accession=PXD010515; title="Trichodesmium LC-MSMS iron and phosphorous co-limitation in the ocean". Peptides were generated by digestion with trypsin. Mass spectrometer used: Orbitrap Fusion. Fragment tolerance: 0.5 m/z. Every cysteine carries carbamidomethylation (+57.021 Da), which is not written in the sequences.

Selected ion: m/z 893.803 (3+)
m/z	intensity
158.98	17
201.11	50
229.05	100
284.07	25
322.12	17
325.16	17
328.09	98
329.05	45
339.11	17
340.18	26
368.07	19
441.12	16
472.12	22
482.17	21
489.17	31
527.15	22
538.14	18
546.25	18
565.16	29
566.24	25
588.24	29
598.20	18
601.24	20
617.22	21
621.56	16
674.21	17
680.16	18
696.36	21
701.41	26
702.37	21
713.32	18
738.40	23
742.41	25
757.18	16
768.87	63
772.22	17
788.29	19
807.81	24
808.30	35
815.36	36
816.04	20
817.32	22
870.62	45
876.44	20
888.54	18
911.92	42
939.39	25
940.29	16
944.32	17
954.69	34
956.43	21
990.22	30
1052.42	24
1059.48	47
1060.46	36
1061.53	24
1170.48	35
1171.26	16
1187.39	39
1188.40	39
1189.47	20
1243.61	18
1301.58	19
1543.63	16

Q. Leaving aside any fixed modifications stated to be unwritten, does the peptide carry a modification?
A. No.

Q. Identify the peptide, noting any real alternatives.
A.
1) DLVIPNGVNTLENIQDENLVNSLR (99%)

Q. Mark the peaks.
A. a2 (201.11), b2 (229.05), b3 (328.09), b4 (441.12), y4-NH3 (472.12), y4 (489.17), b5 (538.14), y5 (588.24), y6 (701.41), y13^2 (772.22), b8 (808.30), y7 (815.36), y8 (944.32), b18^2 (990.22), y9 (1059.48), y9 13C (1060.46), y10-NH3 (1170.48), y10 (1187.39), y13 (1543.63)

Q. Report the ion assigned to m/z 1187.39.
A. The annotation at m/z 1187.39 is y10, which stands for the last 10 residues (QDENLVNSLR), charge 1+.